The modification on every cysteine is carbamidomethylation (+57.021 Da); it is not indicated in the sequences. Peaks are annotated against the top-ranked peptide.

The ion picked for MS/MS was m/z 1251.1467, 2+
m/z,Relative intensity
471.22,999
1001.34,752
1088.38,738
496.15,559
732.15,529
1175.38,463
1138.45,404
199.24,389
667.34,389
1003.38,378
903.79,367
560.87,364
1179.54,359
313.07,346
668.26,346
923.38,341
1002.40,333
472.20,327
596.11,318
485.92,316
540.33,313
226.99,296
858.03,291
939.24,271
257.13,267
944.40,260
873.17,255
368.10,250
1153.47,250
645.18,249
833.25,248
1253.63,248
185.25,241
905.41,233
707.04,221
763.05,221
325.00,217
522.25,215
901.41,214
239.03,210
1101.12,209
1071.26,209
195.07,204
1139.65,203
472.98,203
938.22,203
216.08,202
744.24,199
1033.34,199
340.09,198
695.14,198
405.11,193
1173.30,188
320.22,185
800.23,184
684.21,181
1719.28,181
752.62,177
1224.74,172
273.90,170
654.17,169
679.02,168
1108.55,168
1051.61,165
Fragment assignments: 471.22: y4 | 645.18: y6 +SS | 732.15: y7 +S | 833.25: y8 +T | 1001.34: y10 +PA | 1088.38: y11 +S | 1175.38: y12 +S | 226.99: b2 +LL | 340.09: b3 +L | 667.34: b6 +AQQ | 923.38: b8 +QQ | 1051.61: b9 +Q | 1138.45: b10 +S | 522.25: b5-NH3 | 905.41: b8-H2O | 1033.34: b9-H2O | 472.20: y4 iso1 | 1002.40: y10 iso1
Ranked matches:
1. LLLAQQQQQSTSSSPATSSSPVQK | firm
Formula: C104H177N31O40
Calculated monoisotopic mass: 2500.2769 Da
Precursor error: +0.8 ppm
Intensity explained: 38%
Backbone bonds with an ion: 13 of 23
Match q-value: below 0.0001
Protein match: Nucleosome-remodeling factor subunit NURF301 (E(bx), Q9W0T1)
Position in protein: 1703-1726
Organism: Drosophila melanogaster
Order not fixed by the main ion series: A4-Q6, T11-S12, P15-A16, P21-K24

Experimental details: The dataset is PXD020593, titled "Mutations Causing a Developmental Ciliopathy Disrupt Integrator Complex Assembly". Organisms in this study: Drosophila melanogaster and Homo sapiens. The sample: strain: S2. Proteolytic enzyme: trypsin. Measurements were performed with Orbitrap Fusion as the instrument. Fragments were measured at unit resolution, so match them within 0.5 m/z.